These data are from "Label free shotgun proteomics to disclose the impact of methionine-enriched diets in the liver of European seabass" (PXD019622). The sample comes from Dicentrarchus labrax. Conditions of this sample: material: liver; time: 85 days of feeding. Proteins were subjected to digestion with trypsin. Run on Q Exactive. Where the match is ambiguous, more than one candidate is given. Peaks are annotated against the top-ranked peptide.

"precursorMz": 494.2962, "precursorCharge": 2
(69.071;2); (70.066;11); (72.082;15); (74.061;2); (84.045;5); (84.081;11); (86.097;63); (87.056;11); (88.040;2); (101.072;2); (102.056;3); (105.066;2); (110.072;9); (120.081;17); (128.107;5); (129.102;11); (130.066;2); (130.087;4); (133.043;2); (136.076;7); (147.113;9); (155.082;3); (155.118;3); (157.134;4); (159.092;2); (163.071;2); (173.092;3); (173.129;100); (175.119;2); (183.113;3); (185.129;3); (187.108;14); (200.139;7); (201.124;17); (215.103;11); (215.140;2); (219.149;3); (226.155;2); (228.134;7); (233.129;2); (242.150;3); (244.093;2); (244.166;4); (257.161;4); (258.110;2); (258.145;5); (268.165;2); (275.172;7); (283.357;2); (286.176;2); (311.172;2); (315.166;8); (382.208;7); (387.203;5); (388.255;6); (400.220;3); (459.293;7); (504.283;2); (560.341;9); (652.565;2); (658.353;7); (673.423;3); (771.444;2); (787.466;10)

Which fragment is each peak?
74.061 -> imm. T, 84.045 -> imm. Q-NH3, 84.081 -> imm. K-NH3, 86.097 -> imm. L/I, 87.056 -> imm. N, 101.072 -> imm. Q, 129.102 -> y1-H2O, 130.087 -> y1-NH3, 147.113 -> y1, 155.082 -> TA-H2O internal, 157.134 -> AL-CO internal, 173.092 -> TA internal, 173.129 -> a2, 183.113 -> b2-H2O, 185.129 -> AL internal, 200.139 -> IN-CO internal, 201.124 -> b2, 215.140 -> LT internal, 228.134 -> IN internal, 242.150 -> LQ internal, 257.161 -> y2-H2O, 258.145 -> y2-NH3, 268.165 -> LTA-H2O internal, 275.172 -> y2, 286.176 -> LTA internal, 315.166 -> b3, 388.255 -> y3, 400.220 -> NLTA internal, 459.293 -> y4, 560.341 -> y5, 673.423 -> y6, 787.466 -> y7

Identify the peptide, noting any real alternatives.
SINLTALQK 99%

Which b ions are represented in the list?
b2 and b3.

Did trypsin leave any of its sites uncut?
No, none.

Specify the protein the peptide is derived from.
acylaminoacyl-peptidase (A0A8C4H3D3), residues 142 to 150 (other genes whose proteins hold it: 6).